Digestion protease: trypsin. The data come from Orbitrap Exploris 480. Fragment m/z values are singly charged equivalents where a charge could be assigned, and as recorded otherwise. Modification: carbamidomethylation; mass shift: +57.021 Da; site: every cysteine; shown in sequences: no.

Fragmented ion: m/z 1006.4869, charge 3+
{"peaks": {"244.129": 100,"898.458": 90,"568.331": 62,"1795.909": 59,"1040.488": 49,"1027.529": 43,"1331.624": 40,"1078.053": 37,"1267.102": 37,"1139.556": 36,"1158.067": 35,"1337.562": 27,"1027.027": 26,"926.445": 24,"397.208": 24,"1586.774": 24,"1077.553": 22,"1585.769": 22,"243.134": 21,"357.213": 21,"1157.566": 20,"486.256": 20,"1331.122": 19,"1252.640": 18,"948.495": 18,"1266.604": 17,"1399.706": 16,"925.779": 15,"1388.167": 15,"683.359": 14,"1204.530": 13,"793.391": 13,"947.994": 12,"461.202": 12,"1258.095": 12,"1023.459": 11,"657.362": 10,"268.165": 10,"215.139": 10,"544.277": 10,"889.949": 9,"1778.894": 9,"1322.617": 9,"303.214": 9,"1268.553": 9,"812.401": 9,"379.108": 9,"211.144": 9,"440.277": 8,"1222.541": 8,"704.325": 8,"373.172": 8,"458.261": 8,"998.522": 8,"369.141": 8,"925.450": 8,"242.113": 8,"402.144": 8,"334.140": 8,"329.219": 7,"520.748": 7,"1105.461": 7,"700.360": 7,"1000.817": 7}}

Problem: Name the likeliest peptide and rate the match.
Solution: SGVLEW[Dioxidation]CTGTVPIGEFLVNNEDGAHKR
Posterior probability: 0.90
Alternatives: none

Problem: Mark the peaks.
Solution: 303.214 (y(2) +KR) | 440.277 (y(3) +H) | 568.331 (y(5) +GA) | 683.359 (y(6) +D) | 812.401 (y(7) +E) | 926.445 (y(8) +N) | 1040.488 (y(9) +N) | 520.748 (y(9)^2+) | 1139.556 (y(10) +V) | 1252.640 (y(11) +L) | 1399.706 (y(12) +F) | 700.360 (y(12)^2+) | 1585.769 (y(14) +GE) | 793.391 (y(14)^2+) | 1795.909 (y(16) +PI) | 898.458 (y(16)^2+) | 947.994 (y(17)^2+ +V) | 998.522 (y(18)^2+ +T) | 1027.027 (y(19)^2+ +G) | 1077.553 (y(20)^2+ +T) | 1157.566 (y(21)^2+ +C) | 1266.604 (y(22)^2+ +W[Dioxidation]) | 1331.122 (y(23)^2+ +E) | 925.450 (y(24)^3+ +L) | 244.129 (b(3) +SGV) | 357.213 (b(4) +L) | 486.256 (b(5) +E) | 704.325 (b(6) +W[Dioxidation]) | 1222.541 (b(11)) | 1023.459 (y(9)-17) | 1778.894 (y(16)-17) | 889.949 (y(16)-17^2+) | 1258.095 (y(22)-17^2+) | 1322.617 (y(23)-17^2+) | 1105.461 (b(10)-18) | 1204.530 (b(11)-18) | 329.219 (a(4)) | 458.261 (a(5)) | 1000.817 (precursor-17^3+) | 211.144 (int(PI)) | 215.139 (int(LE-28)) | 243.134 (int(LE)) | 268.165 (int(PIG)) | 334.140 (int(GEF)) | 379.108 (int(W[Dioxidation]C)) | 397.208 (int(PIGE)) | 461.202 (int(LEW[Dioxidation])) | 544.277 (int(PIGEF)) | 657.362 (int(PIGEFL)) | 925.779 (y(24)^3+ iso1) | 948.495 (y(17)^2+ iso1) | 1027.529 (y(19)^2+ iso1) | 1078.053 (y(20)^2+ iso1) | 1158.067 (y(21)^2+ iso1) | 1267.102 (y(22)^2+ iso1) | 1331.624 (y(23)^2+ iso1) | 1586.774 (y(14) iso1)